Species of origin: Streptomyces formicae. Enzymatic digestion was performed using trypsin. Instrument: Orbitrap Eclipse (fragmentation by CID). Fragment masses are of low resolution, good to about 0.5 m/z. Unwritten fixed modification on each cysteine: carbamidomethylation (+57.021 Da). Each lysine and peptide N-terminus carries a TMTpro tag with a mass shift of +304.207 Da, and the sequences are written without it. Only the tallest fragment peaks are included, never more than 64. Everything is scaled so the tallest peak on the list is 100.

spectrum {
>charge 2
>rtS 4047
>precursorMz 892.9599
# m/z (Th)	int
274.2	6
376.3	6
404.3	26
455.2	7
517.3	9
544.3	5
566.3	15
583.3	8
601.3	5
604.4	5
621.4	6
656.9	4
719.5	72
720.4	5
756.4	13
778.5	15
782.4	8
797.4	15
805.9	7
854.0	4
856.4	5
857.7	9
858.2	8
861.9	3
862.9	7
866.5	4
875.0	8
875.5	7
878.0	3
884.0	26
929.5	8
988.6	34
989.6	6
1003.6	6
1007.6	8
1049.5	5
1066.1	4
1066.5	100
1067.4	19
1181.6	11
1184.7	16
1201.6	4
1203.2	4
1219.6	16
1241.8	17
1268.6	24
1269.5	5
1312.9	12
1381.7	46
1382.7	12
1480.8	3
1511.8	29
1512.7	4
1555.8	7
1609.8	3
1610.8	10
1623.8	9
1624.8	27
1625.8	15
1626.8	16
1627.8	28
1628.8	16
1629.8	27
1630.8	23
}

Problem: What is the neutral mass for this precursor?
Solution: A neutral mass of 1783.905 Da follows from (m/z − 1.00728) × 2.

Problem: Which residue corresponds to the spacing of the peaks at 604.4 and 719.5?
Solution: Spacing 115.1 -> aspartate (D), residue mass 115.0.

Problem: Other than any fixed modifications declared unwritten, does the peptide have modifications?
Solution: No modification to report.

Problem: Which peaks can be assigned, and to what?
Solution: y2 at 274.2, a1 at 376.3, b1 at 404.3, b2 at 517.3, y4 at 566.3, b3 at 604.4, b4 at 719.5, b4 M+1 at 720.4, b10 2+ at 756.4, y6 at 782.4, b11 2+ at 805.9, b5 at 856.4, p-H2O 2+ at 884.0, y7 at 929.5, b6 at 1003.6, y8-NH3 at 1049.5, y8 at 1066.5, y8 M+1 at 1067.4, y9 at 1181.6, b8-H2O at 1201.6, b8 at 1219.6, y10 at 1268.6, y10 M+1 at 1269.5, y11 at 1381.7, b10 at 1511.8, b10 M+1 at 1512.7, b11 at 1610.8

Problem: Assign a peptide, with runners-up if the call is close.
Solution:
1) VLSDHFSEYEVR (99%)

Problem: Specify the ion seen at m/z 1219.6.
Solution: The ion b8 gives the peak at m/z 1219.6; it corresponds to the first 8 residues (VLSDHFSE), charge 1+.

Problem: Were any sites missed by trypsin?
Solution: No missed sites.

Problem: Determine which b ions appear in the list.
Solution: b1, b2, b3, b4, b5, b6, b8, b10 and b11.